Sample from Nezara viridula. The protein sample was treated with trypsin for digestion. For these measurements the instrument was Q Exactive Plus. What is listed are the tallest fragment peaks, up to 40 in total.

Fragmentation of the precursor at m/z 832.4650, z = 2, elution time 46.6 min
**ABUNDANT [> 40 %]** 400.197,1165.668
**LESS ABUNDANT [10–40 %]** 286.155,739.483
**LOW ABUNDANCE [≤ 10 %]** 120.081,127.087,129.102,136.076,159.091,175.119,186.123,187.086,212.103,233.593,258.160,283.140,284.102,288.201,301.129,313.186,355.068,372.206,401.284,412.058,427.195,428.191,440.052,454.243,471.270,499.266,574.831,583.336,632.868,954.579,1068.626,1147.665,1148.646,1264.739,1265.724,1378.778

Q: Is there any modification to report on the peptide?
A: No, none.

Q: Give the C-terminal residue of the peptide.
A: The residue is arginine (R).

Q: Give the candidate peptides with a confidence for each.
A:
1. VWNVPNSQPLQLLR, probability 0.99

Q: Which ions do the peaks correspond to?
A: {"W immonium": 159.091, "y1": 175.119, "PN internal": 212.103, "a2": 258.160, "b2": 286.155, "y2": 288.201, "WN internal": 301.129, "a3": 372.206, "b3": 400.197, "y3": 401.284, "PNSQ internal": 427.195, "a4": 471.270, "b4": 499.266, "y10-NH3 2+": 574.831, "y10 2+": 583.336, "y11 2+": 632.868, "y6": 739.483, "y8": 954.579, "y9": 1068.626, "y10-H2O": 1147.665, "y10-NH3": 1148.646, "y10": 1165.668, "y11": 1264.739, "y12": 1378.778}

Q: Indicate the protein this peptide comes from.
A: Pre-mRNA-processing factor 19 (NEZAVI_LOCUS12453, A0A9P0MQX8), residues 290 to 303.